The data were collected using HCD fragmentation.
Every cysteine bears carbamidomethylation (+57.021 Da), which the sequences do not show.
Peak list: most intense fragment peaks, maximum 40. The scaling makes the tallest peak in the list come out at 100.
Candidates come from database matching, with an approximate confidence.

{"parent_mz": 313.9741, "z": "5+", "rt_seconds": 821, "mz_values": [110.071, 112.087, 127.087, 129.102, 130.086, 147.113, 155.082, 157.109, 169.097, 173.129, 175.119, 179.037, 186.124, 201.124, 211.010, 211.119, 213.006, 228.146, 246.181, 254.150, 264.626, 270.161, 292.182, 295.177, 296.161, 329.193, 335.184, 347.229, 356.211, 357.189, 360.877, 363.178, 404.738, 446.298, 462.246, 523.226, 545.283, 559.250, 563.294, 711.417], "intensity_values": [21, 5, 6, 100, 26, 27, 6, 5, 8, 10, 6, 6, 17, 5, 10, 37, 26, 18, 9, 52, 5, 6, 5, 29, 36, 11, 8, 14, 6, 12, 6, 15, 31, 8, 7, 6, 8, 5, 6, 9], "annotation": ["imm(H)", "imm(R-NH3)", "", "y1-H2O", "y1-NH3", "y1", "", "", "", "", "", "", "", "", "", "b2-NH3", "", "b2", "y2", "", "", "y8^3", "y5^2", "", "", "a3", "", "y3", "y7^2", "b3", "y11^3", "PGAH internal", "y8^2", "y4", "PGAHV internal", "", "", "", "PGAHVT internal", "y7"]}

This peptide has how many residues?
A total of 15 residues.

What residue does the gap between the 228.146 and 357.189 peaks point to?
Subtraction gives 129.043, which matches the residue mass of glutamate (E) (129.043).

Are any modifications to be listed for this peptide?
No, nothing to report.

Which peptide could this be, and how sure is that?
AREESGKPGAHVTVK (99%)

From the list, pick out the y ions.
y1, y2, y3, y4, y5, y7, y8 and y11.